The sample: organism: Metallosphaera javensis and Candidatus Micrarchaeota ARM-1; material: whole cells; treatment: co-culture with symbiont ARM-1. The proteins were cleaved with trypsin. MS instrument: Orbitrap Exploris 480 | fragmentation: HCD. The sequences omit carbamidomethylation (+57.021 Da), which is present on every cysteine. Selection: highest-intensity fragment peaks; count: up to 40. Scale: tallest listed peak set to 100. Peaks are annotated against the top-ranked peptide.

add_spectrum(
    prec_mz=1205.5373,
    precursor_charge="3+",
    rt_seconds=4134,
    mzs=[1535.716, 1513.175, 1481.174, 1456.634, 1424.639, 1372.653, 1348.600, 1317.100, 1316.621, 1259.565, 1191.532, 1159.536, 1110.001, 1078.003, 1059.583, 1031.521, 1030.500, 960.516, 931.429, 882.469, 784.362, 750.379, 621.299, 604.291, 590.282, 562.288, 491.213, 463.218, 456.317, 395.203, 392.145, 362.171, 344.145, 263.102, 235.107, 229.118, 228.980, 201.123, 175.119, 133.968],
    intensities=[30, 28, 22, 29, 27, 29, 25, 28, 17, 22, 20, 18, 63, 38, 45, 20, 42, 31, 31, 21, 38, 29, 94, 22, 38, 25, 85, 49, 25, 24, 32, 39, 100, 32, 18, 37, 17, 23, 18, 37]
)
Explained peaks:
175.119	y1
395.203	y3
621.299	y5
784.362	y6
931.429	y7
1030.500	y8
1259.565	y10
1372.653	y11
1535.716	y12
1110.001	y18++
1191.532	y19++
1348.600	y22++
1456.634	y24++
1513.175	y25++
229.118	b2
344.145	b3
491.213	b4
590.282	b5
1078.003	y18-CH4SO++
1159.536	y19-CH4SO++
1481.174	y25-CH4SO++
201.123	a2
463.218	a4
562.288	a5
235.107	internal DF-CO
263.102	internal DF
362.171	internal DFV
392.145	internal EDF
Matches: {"VEDFVITDGQEYPM[Oxidation]STNHYLNDVFYPEGYR": 0.99}
PTMs: oxidation on M14
Theoretical neutral mass: 3613.5984 Da
Explained intensity: 77%
Backbone bonds with an ion: 17 of 29
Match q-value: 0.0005
Precursor neutral mass: 3613.590 Da
Order taken from the database: V1-E2, T7-D8, G9-E11, P13-H18, N21-D22, P26-E27, G28-Y29